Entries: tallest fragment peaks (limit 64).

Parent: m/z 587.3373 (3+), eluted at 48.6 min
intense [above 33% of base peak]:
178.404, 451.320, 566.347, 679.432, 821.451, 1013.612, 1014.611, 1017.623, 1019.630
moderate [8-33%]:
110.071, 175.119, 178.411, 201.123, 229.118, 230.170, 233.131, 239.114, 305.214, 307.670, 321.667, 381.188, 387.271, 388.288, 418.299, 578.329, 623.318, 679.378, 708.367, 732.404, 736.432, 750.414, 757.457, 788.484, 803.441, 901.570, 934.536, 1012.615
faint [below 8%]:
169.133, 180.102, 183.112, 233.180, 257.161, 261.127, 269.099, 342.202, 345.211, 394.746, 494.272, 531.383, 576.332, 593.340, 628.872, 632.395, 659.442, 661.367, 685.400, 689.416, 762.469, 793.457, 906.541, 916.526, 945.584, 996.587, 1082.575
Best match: LDLVHTAALM(+15.99)LDK(+304.21)
Posterior probability: 0.99
PTMs: oxidation on M10 and a TMTpro tag on K13; Elemental formula: C72[13C]7H135N17[15N]2O23S; Error: +1.5 ppm; Explained intensity: 51%; Bonds covered: 10 of 12; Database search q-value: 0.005; Source protein: U5 small nuclear ribonucleoprotein 200 kDa helicase (SNRNP200, O75643); Position in protein: 954-966; Species: Homo sapiens
Marked peaks:
y2: 566.347
y1: 451.320
b8: 821.451
y3: 679.432
y7-CH4SO: 1017.623
b9: 934.536
b7: 750.414
imm(H): 110.071
tag ion: 305.214
b7-H2O: 732.404
internal HTAA: 381.188
b8-H2O: 803.441
b6: 679.378
b2: 229.118
a2: 201.123
internal LM(+15.99)-CO: 233.131
b5: 578.329
internal HT: 239.114
internal LM(+15.99): 261.127
b3: 342.202
y4-CH4SO: 762.469
b9-H2O: 916.526
a8: 793.457
a9: 906.541
b6-H2O: 661.367

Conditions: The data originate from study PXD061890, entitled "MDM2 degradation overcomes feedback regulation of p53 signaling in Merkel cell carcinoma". The sample was prepared from Homo sapiens. Proteins were digested with trypsin. The fragmentation method was HCD, and the measurements were made on Orbitrap Fusion Lumos.